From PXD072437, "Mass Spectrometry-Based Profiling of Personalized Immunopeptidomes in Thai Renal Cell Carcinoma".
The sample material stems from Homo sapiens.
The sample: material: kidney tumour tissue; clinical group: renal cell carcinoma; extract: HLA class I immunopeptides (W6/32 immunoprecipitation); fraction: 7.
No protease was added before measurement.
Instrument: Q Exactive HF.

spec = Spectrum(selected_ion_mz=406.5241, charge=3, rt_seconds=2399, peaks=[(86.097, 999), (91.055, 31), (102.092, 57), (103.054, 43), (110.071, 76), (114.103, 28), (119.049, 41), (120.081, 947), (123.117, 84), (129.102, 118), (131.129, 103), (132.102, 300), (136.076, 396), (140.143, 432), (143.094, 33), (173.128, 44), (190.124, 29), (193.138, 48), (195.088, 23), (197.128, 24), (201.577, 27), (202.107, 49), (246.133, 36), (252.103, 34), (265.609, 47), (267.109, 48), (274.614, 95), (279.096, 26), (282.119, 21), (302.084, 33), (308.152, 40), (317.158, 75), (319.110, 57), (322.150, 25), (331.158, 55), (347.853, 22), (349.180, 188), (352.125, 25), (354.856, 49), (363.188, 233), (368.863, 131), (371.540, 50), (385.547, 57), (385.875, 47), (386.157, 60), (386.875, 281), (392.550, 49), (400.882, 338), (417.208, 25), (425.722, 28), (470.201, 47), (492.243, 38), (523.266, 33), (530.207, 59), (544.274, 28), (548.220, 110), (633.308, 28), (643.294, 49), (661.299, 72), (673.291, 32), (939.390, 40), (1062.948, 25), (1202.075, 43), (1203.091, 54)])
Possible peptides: {"HEHGSLYDFL": "confident, 99%"}
PTMs: none
Calculated monoisotopic mass: 1216.5513 Da
Precursor mass error: -0.7 ppm
Explained intensity: 52%
Cleavages seen: 5 of 9
Protein: Activin receptor type-1-like (ACVRL1, P37023)
Species: Homo sapiens
Precursor neutral mass: 1216.550 Da
Identified fragments: 132.102 -> y(1) +L, 267.109 -> b(2) +HE, 548.220 -> b(5) +HGS, 274.614 -> b(5) 2+, 661.299 -> b(6) +L, 331.158 -> b(6) 2+, 939.390 -> b(8) +YD, 470.201 -> b(8) 2+, 386.157 -> b(3)-H2O, 530.207 -> b(5)-H2O, 265.609 -> b(5)-H2O 2+, 643.294 -> b(6)-H2O, 322.150 -> b(6)-H2O 2+, 633.308 -> a(6), 195.088 -> internal HG, 279.096 -> internal YD, 282.119 -> internal HGS, 86.097 -> imm L/I, 110.071 -> imm H, 120.081 -> imm F, 136.076 -> imm Y